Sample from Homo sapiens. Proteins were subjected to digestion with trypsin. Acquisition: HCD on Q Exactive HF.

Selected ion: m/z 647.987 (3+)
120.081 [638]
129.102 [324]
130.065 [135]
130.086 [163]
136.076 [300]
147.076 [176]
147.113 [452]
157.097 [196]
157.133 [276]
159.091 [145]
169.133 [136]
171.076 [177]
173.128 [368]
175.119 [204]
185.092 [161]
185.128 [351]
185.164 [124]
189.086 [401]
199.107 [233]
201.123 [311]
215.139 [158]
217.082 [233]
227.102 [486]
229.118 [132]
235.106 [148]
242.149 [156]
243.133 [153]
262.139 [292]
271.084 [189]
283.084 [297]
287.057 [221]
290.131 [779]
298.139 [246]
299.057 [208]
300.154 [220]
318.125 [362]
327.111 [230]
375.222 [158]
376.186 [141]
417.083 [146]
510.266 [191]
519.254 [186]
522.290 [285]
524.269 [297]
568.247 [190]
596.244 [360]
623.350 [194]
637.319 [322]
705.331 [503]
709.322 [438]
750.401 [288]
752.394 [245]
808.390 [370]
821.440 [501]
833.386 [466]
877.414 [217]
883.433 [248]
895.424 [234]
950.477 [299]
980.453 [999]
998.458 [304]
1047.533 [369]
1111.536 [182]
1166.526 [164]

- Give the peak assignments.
  147.113: y1, 262.139: y2, 375.222: y3, 522.290: y4, 637.319: y5, 750.401: y6, 821.440: y7, 950.477: y8, 1047.533: y9, 524.269: y9 2+, 217.082: b2, 596.244: b5, 709.322: b6, 808.390: b7, 895.424: b8, 129.102: y1-H2O, 130.086: y1-NH3, 877.414: b8-H2O, 189.086: a2, 568.247: a5, 298.139: int PEA, 300.154: int ALD, 376.186: int LDF, 120.081: immonium F

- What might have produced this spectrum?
  SENQHLVSPEALDFLDK
How sure: high, 99%
Not ruled out: -

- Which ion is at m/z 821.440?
  mz=821.440; ion=y7; description=the last 7 residues (ALDFLDK), charge 1+

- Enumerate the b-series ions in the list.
  b2, b5, b6, b7 and b8.

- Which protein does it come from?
  Casein kinase II subunit alpha (CSNK2A1, P68400), residues 287 to 303; number of other genes with the same peptide: 1.

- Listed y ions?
  y1, y2, y3, y4, y5, y6, y7, y8 and y9.